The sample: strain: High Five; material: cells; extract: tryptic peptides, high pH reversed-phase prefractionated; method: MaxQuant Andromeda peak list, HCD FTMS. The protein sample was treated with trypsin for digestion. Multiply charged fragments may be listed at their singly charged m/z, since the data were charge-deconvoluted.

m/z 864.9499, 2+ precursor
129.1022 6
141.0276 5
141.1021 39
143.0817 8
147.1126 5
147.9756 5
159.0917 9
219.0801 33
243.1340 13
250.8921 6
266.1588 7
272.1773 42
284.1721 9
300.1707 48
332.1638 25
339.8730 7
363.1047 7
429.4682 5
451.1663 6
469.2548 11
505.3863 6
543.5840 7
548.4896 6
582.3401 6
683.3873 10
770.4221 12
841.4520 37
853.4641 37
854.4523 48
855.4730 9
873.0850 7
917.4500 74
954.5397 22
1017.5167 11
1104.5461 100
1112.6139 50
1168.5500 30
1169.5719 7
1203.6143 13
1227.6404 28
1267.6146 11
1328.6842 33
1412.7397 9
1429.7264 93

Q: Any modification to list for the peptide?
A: No reportable modification.

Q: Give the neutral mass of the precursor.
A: Neutral mass = 2 × (m/z − 1.00728) = 1727.885 Da.

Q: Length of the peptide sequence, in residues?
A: 16 residues long.

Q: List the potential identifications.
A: IWTTDGTLASTLGQHK
How sure: 0.99
Close rivals: nothing close

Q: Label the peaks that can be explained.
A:
mz,ion
147.11,y1
284.17,y2
469.25,y4
582.34,y5
683.39,y6
770.42,y7
841.45,y8
954.54,y9
1112.61,y11
1227.64,y12
1328.68,y13
1429.73,y14
300.17,b2
129.10,y1-18
272.18,a2
159.09,W immonium

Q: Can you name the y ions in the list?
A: y1, y2, y4, y5, y6, y7, y8, y9, y11, y12, y13 and y14.

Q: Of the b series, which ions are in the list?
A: b2.

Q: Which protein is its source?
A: F-box-like/WD repeat-containing protein TBL1XR1 (LOC118262406, A0A2H1WVR3, Spodoptera frugiperda), residues 243 to 258; it is shared, with other genes numbering 1.

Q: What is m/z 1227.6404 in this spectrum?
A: That's y12 at m/z 1227.6404, in other words the last 12 residues (DGTLASTLGQHK), charge 1+.